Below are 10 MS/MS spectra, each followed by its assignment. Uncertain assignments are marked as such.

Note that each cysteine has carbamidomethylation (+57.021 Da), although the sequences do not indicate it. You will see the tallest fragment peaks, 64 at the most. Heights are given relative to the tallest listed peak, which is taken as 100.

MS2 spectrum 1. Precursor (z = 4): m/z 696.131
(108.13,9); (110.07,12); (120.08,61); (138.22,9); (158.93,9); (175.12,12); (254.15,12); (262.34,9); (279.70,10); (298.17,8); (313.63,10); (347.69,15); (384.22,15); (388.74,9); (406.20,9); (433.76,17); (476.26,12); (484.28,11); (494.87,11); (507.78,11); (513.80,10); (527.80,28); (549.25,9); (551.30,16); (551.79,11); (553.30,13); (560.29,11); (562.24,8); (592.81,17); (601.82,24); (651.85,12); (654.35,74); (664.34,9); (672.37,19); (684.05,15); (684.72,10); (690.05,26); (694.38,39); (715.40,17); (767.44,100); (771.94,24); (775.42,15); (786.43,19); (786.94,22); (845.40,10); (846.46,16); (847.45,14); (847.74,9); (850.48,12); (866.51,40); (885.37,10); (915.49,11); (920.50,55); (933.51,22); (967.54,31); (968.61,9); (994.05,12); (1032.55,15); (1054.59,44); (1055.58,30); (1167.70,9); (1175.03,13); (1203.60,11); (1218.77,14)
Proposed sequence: [+43.0058]-FTPAVHASLDKFLASVSTVLTSKYR [0.90]
Elemental formula: C127H201N33O37; Residues whose order the peaks leave open: F1-D10, F12-V16, S22-Y24
Ion assignments:
(108.13,9) [unassigned]; (110.07,12) [Imm-H]; (120.08,61) [Imm-F]; (138.22,9) [unassigned]; (158.93,9) [unassigned]; (175.12,12) [y1]; (254.15,12) [unassigned]; (262.34,9) [unassigned]; (279.70,10) [unassigned]; (298.17,8) [unassigned]; (313.63,10) [unassigned]; (347.69,15) [unassigned]; (384.22,15) [y6 2+]; (388.74,9) [unassigned]; (406.20,9) [unassigned]; (433.76,17) [y7 2+]; (476.26,12) [internal PAVHA]; (484.28,11) [y8 2+]; (494.87,11) [unassigned]; (507.78,11) [unassigned]; (513.80,10) [unassigned]; (527.80,28) [y9 2+]; (549.25,9) [unassigned]; (551.30,16) [unassigned]; (551.79,11) [unassigned]; (553.30,13) [y4]; (560.29,11) [unassigned]; (562.24,8) [unassigned]; (592.81,17) [unassigned]; (601.82,24) [unassigned]; (651.85,12) [unassigned]; (654.35,74) [y5]; (664.34,9) [unassigned]; (672.37,19) [b19 3+]; (684.05,15) [unassigned]; (684.72,10) [unassigned]; (690.05,26) [unassigned]; (694.38,39) [unassigned]; (715.40,17) [unassigned]; (767.44,100) [y6]; (771.94,24) [unassigned]; (775.42,15) [unassigned]; (786.43,19) [y14 2+]; (786.94,22) [y14 2+ 13C]; (845.40,10) [unassigned]; (846.46,16) [unassigned]; (847.45,14) [unassigned]; (847.74,9) [unassigned]; (850.48,12) [y15 2+]; (866.51,40) [y7]; (885.37,10) [unassigned]; (915.49,11) [unassigned]; (920.50,55) [unassigned]; (933.51,22) [unassigned]; (967.54,31) [y8]; (968.61,9) [unassigned]; (994.05,12) [unassigned]; (1032.55,15) [unassigned]; (1054.59,44) [y9]; (1055.58,30) [b20-H2O 2+]; (1167.70,9) [unassigned]; (1175.03,13) [unassigned]; (1203.60,11) [unassigned]; (1218.77,14) [unassigned]

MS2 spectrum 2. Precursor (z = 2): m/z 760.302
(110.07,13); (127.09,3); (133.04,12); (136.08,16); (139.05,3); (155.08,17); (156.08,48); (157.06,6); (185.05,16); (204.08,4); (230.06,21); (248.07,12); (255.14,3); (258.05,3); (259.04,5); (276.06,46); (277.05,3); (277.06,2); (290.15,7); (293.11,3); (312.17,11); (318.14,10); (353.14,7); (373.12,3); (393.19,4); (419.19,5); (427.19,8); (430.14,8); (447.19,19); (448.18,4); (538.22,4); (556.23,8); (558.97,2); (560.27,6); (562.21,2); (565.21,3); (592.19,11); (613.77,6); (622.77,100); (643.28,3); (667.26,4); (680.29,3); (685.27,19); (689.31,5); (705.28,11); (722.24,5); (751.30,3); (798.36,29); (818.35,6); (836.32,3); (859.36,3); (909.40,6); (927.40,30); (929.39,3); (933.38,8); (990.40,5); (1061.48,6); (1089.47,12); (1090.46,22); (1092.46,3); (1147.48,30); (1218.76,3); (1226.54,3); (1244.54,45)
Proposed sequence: CDPGYELEEDGVH [0.99]
Elemental formula: C63H90N16O26S; Residues whose order the peaks leave open: none
Ion assignments:
(110.07,13) [Imm-H]; (127.09,3) [internal PG-CO]; (133.04,12) [a1]; (136.08,16) [Imm-Y]; (139.05,3) [unassigned]; (155.08,17) [internal PG]; (156.08,48) [y1]; (157.06,6) [unassigned]; (185.05,16) [unassigned]; (204.08,4) [unassigned]; (230.06,21) [unassigned]; (248.07,12) [a2]; (255.14,3) [y2]; (258.05,3) [b2-H2O]; (259.04,5) [unassigned]; (276.06,46) [b2]; (277.05,3) [unassigned]; (277.06,2) [unassigned]; (290.15,7) [unassigned]; (293.11,3) [internal YE]; (312.17,11) [y3]; (318.14,10) [internal PGY]; (353.14,7) [unassigned]; (373.12,3) [b3]; (393.19,4) [unassigned]; (419.19,5) [unassigned]; (427.19,8) [y4]; (430.14,8) [b4]; (447.19,19) [internal PGYE]; (448.18,4) [unassigned]; (538.22,4) [y5-H2O]; (556.23,8) [y5]; (558.97,2) [unassigned]; (560.27,6) [internal PGYEL]; (562.21,2) [unassigned]; (565.21,3) [unassigned]; (592.19,11) [unassigned]; (613.77,6) [y11-H2O 2+]; (622.77,100) [y11 2+]; (643.28,3) [unassigned]; (667.26,4) [y6-H2O]; (680.29,3) [y12 2+]; (685.27,19) [y6]; (689.31,5) [internal PGYELE]; (705.28,11) [unassigned]; (722.24,5) [b6]; (751.30,3) [p-H2O 2+]; (798.36,29) [y7]; (818.35,6) [unassigned]; (836.32,3) [unassigned]; (859.36,3) [unassigned]; (909.40,6) [y8-H2O]; (927.40,30) [y8]; (929.39,3) [unassigned]; (933.38,8) [unassigned]; (990.40,5) [unassigned]; (1061.48,6) [unassigned]; (1089.47,12) [unassigned]; (1090.46,22) [y9]; (1092.46,3) [unassigned]; (1147.48,30) [y10]; (1218.76,3) [unassigned]; (1226.54,3) [y11-H2O]; (1244.54,45) [y11]

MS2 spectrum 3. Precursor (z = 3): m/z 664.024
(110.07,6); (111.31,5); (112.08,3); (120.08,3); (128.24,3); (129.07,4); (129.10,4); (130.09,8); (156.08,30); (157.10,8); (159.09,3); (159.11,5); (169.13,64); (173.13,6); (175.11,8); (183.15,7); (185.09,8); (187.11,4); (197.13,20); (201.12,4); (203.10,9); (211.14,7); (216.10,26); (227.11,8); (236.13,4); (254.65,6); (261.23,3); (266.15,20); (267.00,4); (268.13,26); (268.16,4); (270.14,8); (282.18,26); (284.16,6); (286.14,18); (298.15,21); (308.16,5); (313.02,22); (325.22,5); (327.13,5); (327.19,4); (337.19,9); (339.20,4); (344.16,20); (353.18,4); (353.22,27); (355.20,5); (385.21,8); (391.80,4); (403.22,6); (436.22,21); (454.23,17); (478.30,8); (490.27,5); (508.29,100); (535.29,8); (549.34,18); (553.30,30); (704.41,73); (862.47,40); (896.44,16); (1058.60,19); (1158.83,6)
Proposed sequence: TTTVSVSQQPVSAPVPIAAH [0.90]
Elemental formula: C87H144N24O29; Residues whose order the peaks leave open: T3-V4, S5-Q9, P10-V11, S12-A13, P14-V15, P16-I17
Ion assignments:
(110.07,6) [Imm-H]; (111.31,5) [unassigned]; (112.08,3) [unassigned]; (120.08,3) [unassigned]; (128.24,3) [unassigned]; (129.07,4) [unassigned]; (129.10,4) [unassigned]; (130.09,8) [unassigned]; (156.08,30) [y1]; (157.10,8) [unassigned]; (159.09,3) [unassigned]; (159.11,5) [internal VS-CO]; (169.13,64) [internal PV-CO]; (173.13,6) [internal TV-CO]; (175.11,8) [a2]; (183.15,7) [internal PI-CO]; (185.09,8) [b2-H2O]; (187.11,4) [internal VS]; (197.13,20) [internal PV]; (201.12,4) [internal TV]; (203.10,9) [b2]; (211.14,7) [internal PI]; (216.10,26) [internal SQ]; (227.11,8) [y2]; (236.13,4) [unassigned]; (254.65,6) [y5 2+]; (261.23,3) [unassigned]; (266.15,20) [internal PVS-H2O]; (267.00,4) [unassigned]; (268.13,26) [unassigned]; (268.16,4) [unassigned]; (270.14,8) [unassigned]; (282.18,26) [internal PIA]; (284.16,6) [internal PVS]; (286.14,18) [b3-H2O]; (298.15,21) [y3]; (308.16,5) [unassigned]; (313.02,22) [unassigned]; (325.22,5) [unassigned]; (327.13,5) [unassigned]; (327.19,4) [unassigned]; (337.19,9) [unassigned]; (339.20,4) [unassigned]; (344.16,20) [internal SQQ]; (353.18,4) [unassigned]; (353.22,27) [internal PIAA]; (355.20,5) [internal PVSA]; (385.21,8) [b4-H2O]; (391.80,4) [unassigned]; (403.22,6) [b4]; (436.22,21) [unassigned]; (454.23,17) [unassigned]; (478.30,8) [internal PVPIA]; (490.27,5) [unassigned]; (508.29,100) [y5]; (535.29,8) [unassigned]; (549.34,18) [internal PVPIAA]; (553.30,30) [unassigned]; (704.41,73) [y7]; (862.47,40) [y9]; (896.44,16) [unassigned]; (1058.60,19) [y11]; (1158.83,6) [unassigned]

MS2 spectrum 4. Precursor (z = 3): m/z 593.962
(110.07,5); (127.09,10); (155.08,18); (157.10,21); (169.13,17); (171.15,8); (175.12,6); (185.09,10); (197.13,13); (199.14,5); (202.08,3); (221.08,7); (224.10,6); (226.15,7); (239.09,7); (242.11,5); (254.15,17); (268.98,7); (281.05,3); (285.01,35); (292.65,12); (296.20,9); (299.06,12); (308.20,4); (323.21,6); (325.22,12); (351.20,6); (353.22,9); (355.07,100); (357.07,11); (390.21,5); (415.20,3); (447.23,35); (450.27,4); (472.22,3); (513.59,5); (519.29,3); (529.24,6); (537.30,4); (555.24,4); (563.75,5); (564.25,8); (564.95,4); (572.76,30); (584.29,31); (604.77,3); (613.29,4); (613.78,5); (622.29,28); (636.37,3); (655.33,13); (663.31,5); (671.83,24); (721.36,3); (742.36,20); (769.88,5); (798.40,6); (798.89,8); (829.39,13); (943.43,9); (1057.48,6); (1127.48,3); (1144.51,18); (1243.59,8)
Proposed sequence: SPGPVVVSNNSSAHGSQR [0.99]
Elemental formula: C72H118N26O27; Residues whose order the peaks leave open: S16-Q17
Ion assignments:
(110.07,5) [Imm-H]; (127.09,10) [internal PG-CO]; (155.08,18) [internal PG]; (157.10,21) [a2]; (169.13,17) [internal PV-CO]; (171.15,8) [internal VV-CO]; (175.12,6) [y1]; (185.09,10) [b2]; (197.13,13) [internal PV]; (199.14,5) [internal VV]; (202.08,3) [internal SN]; (221.08,7) [unassigned]; (224.10,6) [b3-H2O]; (226.15,7) [unassigned]; (239.09,7) [unassigned]; (242.11,5) [b3]; (254.15,17) [internal GPV]; (268.98,7) [unassigned]; (281.05,3) [unassigned]; (285.01,35) [unassigned]; (292.65,12) [y5 2+]; (296.20,9) [internal PVV]; (299.06,12) [unassigned]; (308.20,4) [unassigned]; (323.21,6) [unassigned]; (325.22,12) [unassigned]; (351.20,6) [internal PGPV]; (353.22,9) [internal GPVV]; (355.07,100) [unassigned]; (357.07,11) [unassigned]; (390.21,5) [y3]; (415.20,3) [y8 2+]; (447.23,35) [y4]; (450.27,4) [internal PGPVV]; (472.22,3) [y9 2+]; (513.59,5) [y15 3+]; (519.29,3) [b6-H2O]; (529.24,6) [y10 2+]; (537.30,4) [b6]; (555.24,4) [unassigned]; (563.75,5) [y11-H2O 2+]; (564.25,8) [y11-NH3 2+]; (564.95,4) [y17 3+]; (572.76,30) [y11 2+]; (584.29,31) [y5]; (604.77,3) [unassigned]; (613.29,4) [y12-H2O 2+]; (613.78,5) [y12-NH3 2+]; (622.29,28) [y12 2+]; (636.37,3) [b7]; (655.33,13) [y6]; (663.31,5) [y13-NH3 2+]; (671.83,24) [y13 2+]; (721.36,3) [y14 2+]; (742.36,20) [y7]; (769.88,5) [y15 2+]; (798.40,6) [y16 2+]; (798.89,8) [y16 2+ 13C]; (829.39,13) [y8]; (943.43,9) [y9]; (1057.48,6) [y10]; (1127.48,3) [y11-NH3]; (1144.51,18) [y11]; (1243.59,8) [unassigned]

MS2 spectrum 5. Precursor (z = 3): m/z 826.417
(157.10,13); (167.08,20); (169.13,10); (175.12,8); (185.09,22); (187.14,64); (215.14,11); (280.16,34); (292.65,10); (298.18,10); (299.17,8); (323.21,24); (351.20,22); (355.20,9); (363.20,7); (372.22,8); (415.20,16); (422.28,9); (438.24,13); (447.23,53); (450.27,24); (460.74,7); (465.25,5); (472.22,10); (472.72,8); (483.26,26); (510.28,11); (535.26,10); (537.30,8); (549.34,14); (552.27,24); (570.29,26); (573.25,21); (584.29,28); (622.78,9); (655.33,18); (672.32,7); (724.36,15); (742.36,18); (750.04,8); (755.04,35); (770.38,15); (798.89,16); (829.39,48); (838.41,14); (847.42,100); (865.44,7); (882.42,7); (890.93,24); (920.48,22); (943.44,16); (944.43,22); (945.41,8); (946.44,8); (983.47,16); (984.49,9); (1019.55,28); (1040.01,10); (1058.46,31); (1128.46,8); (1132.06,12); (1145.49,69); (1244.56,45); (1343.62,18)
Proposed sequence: TIPSLGQSPGPVVVSNN[+0.9840]SSAHGSQR [0.65]; or TIPSLGQSPGPVVVSN[+0.9840]NSSAHGSQR [0.30]
Too few site-determining ions to place the modification firmly.
Ion assignments under the best match:
(157.10,13) [internal PS-CO]; (167.08,20) [internal PS-H2O]; (169.13,10) [unassigned]; (175.12,8) [y1]; (185.09,22) [internal PS]; (187.14,64) [a2]; (215.14,11) [b2]; (280.16,34) [internal IPS-H2O]; (292.65,10) [y5 2+]; (298.18,10) [internal IPS]; (299.17,8) [internal LGQ]; (323.21,24) [unassigned]; (351.20,22) [internal PGPV]; (355.20,9) [internal PSLG]; (363.20,7) [unassigned]; (372.22,8) [unassigned]; (415.20,16) [y8 2+]; (422.28,9) [unassigned]; (438.24,13) [unassigned]; (447.23,53) [y4]; (450.27,24) [internal PGPVV]; (460.74,7) [unassigned]; (465.25,5) [unassigned]; (472.22,10) [unassigned]; (472.72,8) [y9 2+]; (483.26,26) [internal PSLGQ]; (510.28,11) [unassigned]; (535.26,10) [unassigned]; (537.30,8) [unassigned]; (549.34,14) [internal PGPVVV]; (552.27,24) [unassigned]; (570.29,26) [internal PSLGQS]; (573.25,21) [y11 2+]; (584.29,28) [y5]; (622.78,9) [y12 2+]; (655.33,18) [y6]; (672.32,7) [y13 2+]; (724.36,15) [unassigned]; (742.36,18) [y7]; (750.04,8) [unassigned]; (755.04,35) [y23 3+]; (770.38,15) [y15 2+]; (798.89,16) [y16 2+]; (829.39,48) [y8]; (838.41,14) [y17-H2O 2+]; (847.42,100) [y17 2+]; (865.44,7) [unassigned]; (882.42,7) [y18-NH3 2+]; (890.93,24) [y18 2+]; (920.48,22) [b10-H2O]; (943.44,16) [unassigned]; (944.43,22) [y9]; (945.41,8) [unassigned]; (946.44,8) [y19-NH3 2+]; (983.47,16) [y20 2+]; (984.49,9) [unassigned]; (1019.55,28) [unassigned]; (1040.01,10) [y21 2+]; (1058.46,31) [y10]; (1128.46,8) [y11-NH3]; (1132.06,12) [y23 2+]; (1145.49,69) [y11]; (1244.56,45) [y12]; (1343.62,18) [y13]

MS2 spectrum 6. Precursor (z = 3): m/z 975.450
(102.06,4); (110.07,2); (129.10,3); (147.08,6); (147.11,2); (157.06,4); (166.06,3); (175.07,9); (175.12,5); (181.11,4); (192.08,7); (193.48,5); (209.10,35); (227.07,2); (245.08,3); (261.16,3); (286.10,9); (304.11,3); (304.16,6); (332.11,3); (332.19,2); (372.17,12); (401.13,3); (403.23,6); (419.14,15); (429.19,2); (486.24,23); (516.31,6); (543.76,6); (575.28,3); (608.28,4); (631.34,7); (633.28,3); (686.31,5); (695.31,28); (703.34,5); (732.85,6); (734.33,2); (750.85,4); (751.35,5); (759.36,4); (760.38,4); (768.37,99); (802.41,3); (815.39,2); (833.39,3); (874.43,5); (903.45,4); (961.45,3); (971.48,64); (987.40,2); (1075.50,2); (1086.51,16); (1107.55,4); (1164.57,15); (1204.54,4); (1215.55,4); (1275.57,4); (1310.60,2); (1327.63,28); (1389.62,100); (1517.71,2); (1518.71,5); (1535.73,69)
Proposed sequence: [+43.0058]-EMEDWKGDKVKAHYGGFTVQNEANK [0.90]
Elemental formula: C127H190N36O42S; Residues whose order the peaks leave open: E1-M2, E3-K11, G16-F17, N21-E22
Ion assignments:
(102.06,4) [Imm-E]; (110.07,2) [Imm-H]; (129.10,3) [y1-H2O]; (147.08,6) [unassigned]; (147.11,2) [y1]; (157.06,4) [unassigned]; (166.06,3) [unassigned]; (175.07,9) [unassigned]; (175.12,5) [unassigned]; (181.11,4) [internal AH-CO]; (192.08,7) [unassigned]; (193.48,5) [unassigned]; (209.10,35) [internal AH]; (227.07,2) [internal ED-H2O]; (245.08,3) [internal ED]; (261.16,3) [y2]; (286.10,9) [unassigned]; (304.11,3) [unassigned]; (304.16,6) [unassigned]; (332.11,3) [unassigned]; (332.19,2) [y3]; (372.17,12) [internal AHY]; (401.13,3) [unassigned]; (403.23,6) [unassigned]; (419.14,15) [unassigned]; (429.19,2) [internal AHYG]; (486.24,23) [unassigned]; (516.31,6) [unassigned]; (543.76,6) [unassigned]; (575.28,3) [y5]; (608.28,4) [unassigned]; (631.34,7) [unassigned]; (633.28,3) [unassigned]; (686.31,5) [y6-NH3]; (695.31,28) [unassigned]; (703.34,5) [y6]; (732.85,6) [y13 2+]; (734.33,2) [unassigned]; (750.85,4) [unassigned]; (751.35,5) [unassigned]; (759.36,4) [y14-H2O 2+]; (760.38,4) [unassigned]; (768.37,99) [y14 2+]; (802.41,3) [y7]; (815.39,2) [unassigned]; (833.39,3) [unassigned]; (874.43,5) [y23 3+]; (903.45,4) [y8]; (961.45,3) [unassigned]; (971.48,64) [unassigned]; (987.40,2) [unassigned]; (1075.50,2) [unassigned]; (1086.51,16) [unassigned]; (1107.55,4) [y10]; (1164.57,15) [y11]; (1204.54,4) [unassigned]; (1215.55,4) [unassigned]; (1275.57,4) [unassigned]; (1310.60,2) [y12-NH3]; (1327.63,28) [y12]; (1389.62,100) [unassigned]; (1517.71,2) [y14-H2O]; (1518.71,5) [y14-NH3]; (1535.73,69) [y14]

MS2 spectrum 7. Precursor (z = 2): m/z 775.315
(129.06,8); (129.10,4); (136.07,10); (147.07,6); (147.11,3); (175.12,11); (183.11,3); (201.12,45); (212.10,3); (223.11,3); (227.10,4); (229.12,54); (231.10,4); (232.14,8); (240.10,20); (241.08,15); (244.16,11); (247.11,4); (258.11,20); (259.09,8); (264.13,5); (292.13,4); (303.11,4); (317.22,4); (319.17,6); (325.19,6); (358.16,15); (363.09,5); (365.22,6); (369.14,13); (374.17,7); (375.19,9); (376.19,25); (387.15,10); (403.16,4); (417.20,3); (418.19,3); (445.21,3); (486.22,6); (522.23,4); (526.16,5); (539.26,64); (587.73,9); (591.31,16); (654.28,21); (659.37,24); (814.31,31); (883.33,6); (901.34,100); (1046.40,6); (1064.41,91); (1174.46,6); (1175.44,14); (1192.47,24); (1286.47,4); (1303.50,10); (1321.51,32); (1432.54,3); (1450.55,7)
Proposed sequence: VEEQYSCDYGSGR [0.99]
Elemental formula: C63H92N18O26S; Residues whose order the peaks leave open: none
Ion assignments:
(129.06,8) [unassigned]; (129.10,4) [unassigned]; (136.07,10) [Imm-Y]; (147.07,6) [unassigned]; (147.11,3) [unassigned]; (175.12,11) [y1]; (183.11,3) [unassigned]; (201.12,45) [a2]; (212.10,3) [unassigned]; (223.11,3) [unassigned]; (227.10,4) [unassigned]; (229.12,54) [b2]; (231.10,4) [internal EE-CO]; (232.14,8) [y2]; (240.10,20) [internal EQ-H2O]; (241.08,15) [internal EE-H2O]; (244.16,11) [unassigned]; (247.11,4) [unassigned]; (258.11,20) [internal EQ]; (259.09,8) [internal EE]; (264.13,5) [internal QY-CO]; (292.13,4) [internal QY]; (303.11,4) [unassigned]; (317.22,4) [unassigned]; (319.17,6) [y3]; (325.19,6) [unassigned]; (358.16,15) [b3]; (363.09,5) [internal SCD]; (365.22,6) [unassigned]; (369.14,13) [internal EEQ-H2O]; (374.17,7) [unassigned]; (375.19,9) [unassigned]; (376.19,25) [y4]; (387.15,10) [internal EEQ]; (403.16,4) [unassigned]; (417.20,3) [unassigned]; (418.19,3) [unassigned]; (445.21,3) [unassigned]; (486.22,6) [b4]; (522.23,4) [y5-NH3]; (526.16,5) [internal YSCD]; (539.26,64) [y5]; (587.73,9) [y10-H2O 2+]; (591.31,16) [unassigned]; (654.28,21) [y6]; (659.37,24) [unassigned]; (814.31,31) [y7]; (883.33,6) [y8-H2O]; (901.34,100) [y8]; (1046.40,6) [y9-H2O]; (1064.41,91) [y9]; (1174.46,6) [y10-H2O]; (1175.44,14) [y10-NH3]; (1192.47,24) [y10]; (1286.47,4) [unassigned]; (1303.50,10) [y11-H2O]; (1321.51,32) [y11]; (1432.54,3) [y12-H2O]; (1450.55,7) [y12]

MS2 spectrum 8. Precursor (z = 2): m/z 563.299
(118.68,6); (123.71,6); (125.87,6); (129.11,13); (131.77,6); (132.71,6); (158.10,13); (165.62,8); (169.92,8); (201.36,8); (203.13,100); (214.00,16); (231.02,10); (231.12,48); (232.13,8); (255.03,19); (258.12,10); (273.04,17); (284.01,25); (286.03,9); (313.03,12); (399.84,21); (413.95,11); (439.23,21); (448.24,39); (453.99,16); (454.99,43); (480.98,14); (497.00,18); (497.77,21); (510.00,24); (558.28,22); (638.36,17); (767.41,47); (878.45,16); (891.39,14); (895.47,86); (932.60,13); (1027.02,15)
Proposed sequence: TEQQ[+0.9840]QLIHK [0.25]; or TEQQQ[+0.9840]LIHK [0.20]; or TEQ[+0.9840]QQLIHK [0.10]
Too few site-determining ions to place the modification firmly.
Ion assignments under the best match: none

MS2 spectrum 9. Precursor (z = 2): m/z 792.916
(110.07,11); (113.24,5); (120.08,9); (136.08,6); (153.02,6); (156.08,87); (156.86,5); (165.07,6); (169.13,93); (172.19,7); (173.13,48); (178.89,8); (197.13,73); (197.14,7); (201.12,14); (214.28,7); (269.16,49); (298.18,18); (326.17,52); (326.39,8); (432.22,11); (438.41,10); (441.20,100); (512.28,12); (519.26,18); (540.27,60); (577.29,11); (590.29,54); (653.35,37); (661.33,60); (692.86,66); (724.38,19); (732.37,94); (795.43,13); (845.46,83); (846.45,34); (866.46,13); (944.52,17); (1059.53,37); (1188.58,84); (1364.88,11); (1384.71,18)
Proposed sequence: SLPVEDVLAAASYLH [0.99]
Elemental formula: C72H113N17O23; Residues whose order the peaks leave open: S1-L2, E5-D6
Ion assignments:
(110.07,11) [Imm-H]; (113.24,5) [unassigned]; (120.08,9) [unassigned]; (136.08,6) [Imm-Y]; (153.02,6) [unassigned]; (156.08,87) [y1]; (156.86,5) [unassigned]; (165.07,6) [unassigned]; (169.13,93) [internal PV-CO]; (172.19,7) [unassigned]; (173.13,48) [a2]; (178.89,8) [unassigned]; (197.13,73) [internal PV]; (197.14,7) [unassigned]; (201.12,14) [b2]; (214.28,7) [unassigned]; (269.16,49) [y2]; (298.18,18) [b3]; (326.17,52) [internal PVE]; (326.39,8) [unassigned]; (432.22,11) [y3]; (438.41,10) [unassigned]; (441.20,100) [internal PVED]; (512.28,12) [unassigned]; (519.26,18) [y4]; (540.27,60) [internal PVEDV]; (577.29,11) [unassigned]; (590.29,54) [y5]; (653.35,37) [internal PVEDVL]; (661.33,60) [y6]; (692.86,66) [y13 2+]; (724.38,19) [unassigned]; (732.37,94) [y7]; (795.43,13) [unassigned]; (845.46,83) [y8]; (846.45,34) [unassigned]; (866.46,13) [unassigned]; (944.52,17) [y9]; (1059.53,37) [unassigned]; (1188.58,84) [y11]; (1364.88,11) [unassigned]; (1384.71,18) [y13]

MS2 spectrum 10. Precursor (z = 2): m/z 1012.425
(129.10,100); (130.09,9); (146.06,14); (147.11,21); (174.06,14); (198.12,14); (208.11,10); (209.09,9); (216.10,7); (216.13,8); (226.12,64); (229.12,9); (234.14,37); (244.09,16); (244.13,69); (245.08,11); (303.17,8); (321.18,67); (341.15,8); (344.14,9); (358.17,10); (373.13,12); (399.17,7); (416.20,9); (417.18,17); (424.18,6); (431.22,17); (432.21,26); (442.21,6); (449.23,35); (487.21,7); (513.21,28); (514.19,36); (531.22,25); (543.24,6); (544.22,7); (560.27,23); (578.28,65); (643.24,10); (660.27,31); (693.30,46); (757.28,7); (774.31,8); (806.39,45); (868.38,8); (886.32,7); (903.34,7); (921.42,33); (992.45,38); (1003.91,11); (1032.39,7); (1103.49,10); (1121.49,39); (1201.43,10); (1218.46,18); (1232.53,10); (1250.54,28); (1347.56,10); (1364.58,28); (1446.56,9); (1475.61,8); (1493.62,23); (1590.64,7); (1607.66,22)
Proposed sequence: [+42.0106]-MDKNENEEADLDEQSSK [0.99]
Elemental formula: C79H126N22O38S; Residues whose order the peaks leave open: none
Ion assignments:
(129.10,100) [y1-H2O]; (130.09,9) [y1-NH3]; (146.06,14) [a1]; (147.11,21) [y1]; (174.06,14) [b1]; (198.12,14) [unassigned]; (208.11,10) [unassigned]; (209.09,9) [unassigned]; (216.10,7) [internal QS]; (216.13,8) [y2-H2O]; (226.12,64) [unassigned]; (229.12,9) [internal DL]; (234.14,37) [y2]; (244.09,16) [internal NE]; (244.13,69) [internal DK]; (245.08,11) [internal DE]; (303.17,8) [y3-H2O]; (321.18,67) [y3]; (341.15,8) [unassigned]; (344.14,9) [internal DLD]; (358.17,10) [internal DKN]; (373.13,12) [internal ENE]; (399.17,7) [b3-H2O]; (416.20,9) [unassigned]; (417.18,17) [b3]; (424.18,6) [unassigned]; (431.22,17) [y4-H2O]; (432.21,26) [y4-NH3]; (442.21,6) [unassigned]; (449.23,35) [y4]; (487.21,7) [internal DKNE]; (513.21,28) [b4-H2O]; (514.19,36) [b4-NH3]; (531.22,25) [b4]; (543.24,6) [unassigned]; (544.22,7) [unassigned]; (560.27,23) [y5-H2O]; (578.28,65) [y5]; (643.24,10) [b5-NH3]; (660.27,31) [b5]; (693.30,46) [y6]; (757.28,7) [b6-NH3]; (774.31,8) [b6]; (806.39,45) [y7]; (868.38,8) [y15 2+]; (886.32,7) [b7-NH3]; (903.34,7) [unassigned]; (921.42,33) [y8]; (992.45,38) [y9]; (1003.91,11) [p-NH3 2+]; (1032.39,7) [b8]; (1103.49,10) [y10-H2O]; (1121.49,39) [y10]; (1201.43,10) [b10-NH3]; (1218.46,18) [b10]; (1232.53,10) [y11-H2O]; (1250.54,28) [y11]; (1347.56,10) [y12-NH3]; (1364.58,28) [y12]; (1446.56,9) [b12]; (1475.61,8) [y13-H2O]; (1493.62,23) [y13]; (1590.64,7) [y14-NH3]; (1607.66,22) [y14]

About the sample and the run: Sample species: Homo sapiens. MS2 fragmentation method: HCD.